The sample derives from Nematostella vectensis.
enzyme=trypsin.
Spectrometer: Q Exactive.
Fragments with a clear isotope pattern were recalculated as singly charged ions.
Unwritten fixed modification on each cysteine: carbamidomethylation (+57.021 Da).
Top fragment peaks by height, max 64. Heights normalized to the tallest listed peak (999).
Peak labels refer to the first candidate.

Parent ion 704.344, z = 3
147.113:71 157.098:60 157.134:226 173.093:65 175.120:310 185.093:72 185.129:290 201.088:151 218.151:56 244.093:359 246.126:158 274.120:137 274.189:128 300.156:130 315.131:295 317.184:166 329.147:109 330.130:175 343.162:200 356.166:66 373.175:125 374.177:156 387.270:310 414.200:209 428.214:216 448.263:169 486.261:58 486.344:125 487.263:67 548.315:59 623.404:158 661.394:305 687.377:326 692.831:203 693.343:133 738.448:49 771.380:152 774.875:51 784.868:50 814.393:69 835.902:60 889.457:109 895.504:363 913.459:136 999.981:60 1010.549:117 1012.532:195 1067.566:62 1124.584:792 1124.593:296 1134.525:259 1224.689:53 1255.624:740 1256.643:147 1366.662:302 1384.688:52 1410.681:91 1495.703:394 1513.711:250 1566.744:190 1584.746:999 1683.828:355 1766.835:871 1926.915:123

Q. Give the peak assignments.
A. 175.120: y1+ +R; 274.189: y2+ +V; 387.270: y3+ +L; 486.344: y4+ +V; 623.404: y5+ +H; 895.504: y8+ +GTN; 448.263: y8++; 1010.549: y9+ +D; 1067.566: y10+ +G; 1124.584: y11+ +G; 1255.624: y12+ +M; 1384.688: y13+ +E; 692.831: y13++; 1513.711: y14+ +E; 1584.746: y15+ +A; 1683.828: y16+ +V; 1926.915: y18+ +DQ; 185.129: b2+ +IA; 300.156: b3+ +D; 428.214: b4+ +Q; 1366.662: y13-H2O+; 1495.703: y14-H2O+; 1566.744: y15-H2O+; 157.134: a2+; 173.093: internal-AE-CO; 201.088: internal-AE; 244.093: internal-DQ; 315.131: internal-ADQ; 330.130: internal-AEE; 343.162: internal-DQV; 414.200: internal-ADQV

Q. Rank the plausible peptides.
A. IADQVAEEMGGDGTNHVLVR
Estimated confidence: 99%